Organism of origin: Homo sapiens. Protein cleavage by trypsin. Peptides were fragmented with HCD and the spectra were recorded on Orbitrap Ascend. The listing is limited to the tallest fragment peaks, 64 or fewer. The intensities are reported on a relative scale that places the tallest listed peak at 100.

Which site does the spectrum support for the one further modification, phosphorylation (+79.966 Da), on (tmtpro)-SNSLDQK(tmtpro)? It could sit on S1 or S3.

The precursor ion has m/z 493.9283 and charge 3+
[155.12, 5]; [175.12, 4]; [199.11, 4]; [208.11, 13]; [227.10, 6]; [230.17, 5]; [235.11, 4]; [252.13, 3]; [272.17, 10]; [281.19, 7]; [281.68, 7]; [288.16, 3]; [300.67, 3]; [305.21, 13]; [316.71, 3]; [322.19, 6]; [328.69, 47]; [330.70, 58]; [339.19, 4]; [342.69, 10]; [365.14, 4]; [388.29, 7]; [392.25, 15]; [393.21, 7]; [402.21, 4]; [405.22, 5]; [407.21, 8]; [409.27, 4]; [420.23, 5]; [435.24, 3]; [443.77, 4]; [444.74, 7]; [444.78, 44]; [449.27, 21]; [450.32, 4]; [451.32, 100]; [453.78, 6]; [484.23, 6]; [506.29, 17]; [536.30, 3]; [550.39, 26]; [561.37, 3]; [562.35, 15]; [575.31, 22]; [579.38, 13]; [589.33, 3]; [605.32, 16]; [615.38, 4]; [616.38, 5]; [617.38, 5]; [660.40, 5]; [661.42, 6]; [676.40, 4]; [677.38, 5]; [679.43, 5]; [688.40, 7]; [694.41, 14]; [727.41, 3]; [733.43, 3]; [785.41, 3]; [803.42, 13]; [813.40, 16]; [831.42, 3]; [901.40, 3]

Site assignment: S3 ((tmtpro)-SNS(ph)LDQK(tmtpro)). Ion(s) b1 at 392.25 and b2 at 506.29: match for S3, no match for S1.

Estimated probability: 0.99
Annotated peaks:
281.68: y2-NH3++
305.21: whole tag
339.19: y3-NH3++
392.25: b1
451.32: y1
506.29: b2
561.37: y2-H2O
562.35: y2-NH3
575.31: b3-H3PO4
579.38: y2
676.40: y3-H2O
677.38: y3-NH3
688.40: b4-H3PO4
694.41: y3
803.42: b5-H3PO4
901.40: b5